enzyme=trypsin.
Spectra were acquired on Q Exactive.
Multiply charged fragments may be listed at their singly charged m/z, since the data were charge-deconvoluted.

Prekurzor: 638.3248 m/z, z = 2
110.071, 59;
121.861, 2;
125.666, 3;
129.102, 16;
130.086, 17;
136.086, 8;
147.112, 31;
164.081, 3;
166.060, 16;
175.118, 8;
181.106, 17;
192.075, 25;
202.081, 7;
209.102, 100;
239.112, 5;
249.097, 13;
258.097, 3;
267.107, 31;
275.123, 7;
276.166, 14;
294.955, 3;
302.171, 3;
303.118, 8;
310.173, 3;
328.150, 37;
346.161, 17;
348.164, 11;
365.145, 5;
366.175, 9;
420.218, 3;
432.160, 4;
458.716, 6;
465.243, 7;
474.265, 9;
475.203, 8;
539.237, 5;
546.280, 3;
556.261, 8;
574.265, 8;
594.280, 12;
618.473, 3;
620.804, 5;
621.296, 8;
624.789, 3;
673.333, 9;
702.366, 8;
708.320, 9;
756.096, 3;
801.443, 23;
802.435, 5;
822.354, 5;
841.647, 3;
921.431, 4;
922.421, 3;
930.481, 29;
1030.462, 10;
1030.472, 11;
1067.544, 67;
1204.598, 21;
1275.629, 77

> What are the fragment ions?
y1 +K = 147.112 | y4 +NNV = 474.265 | y6 +VE = 702.366 | y7 +V = 801.443 | y8 +E = 930.481 | y9 +H = 1067.544 | y10 +H = 1204.598 | b2 +AH = 209.102 | b3 +H = 346.161 | b4 +E = 475.203 | b5 +V = 574.265 | b6 +V = 673.333 | b8²⁺ +EN = 458.716 | b9 +N = 1030.472 | y1-H2O = 129.102 | y1-NH3 = 130.086 | b3-H2O = 328.150 | b5-H2O = 556.261 | a2 = 181.106 | parent = 1275.629 | internal HE-CO = 239.112 | internal HE-H2O = 249.097 | internal HE = 267.107 | internal HH = 275.123 | internal HEV-H2O = 348.164 | internal HEV = 366.175 | internal HEVV = 465.243 | H immonium = 110.071

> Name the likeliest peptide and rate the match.
AHHEVVENNVK
Probability: 99%

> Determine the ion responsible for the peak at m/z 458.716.
m/z: 458.716 | Ion: b8²⁺ | Description: the first 8 residues (AHHEVVEN), charge 2+

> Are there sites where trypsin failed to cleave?
None were missed.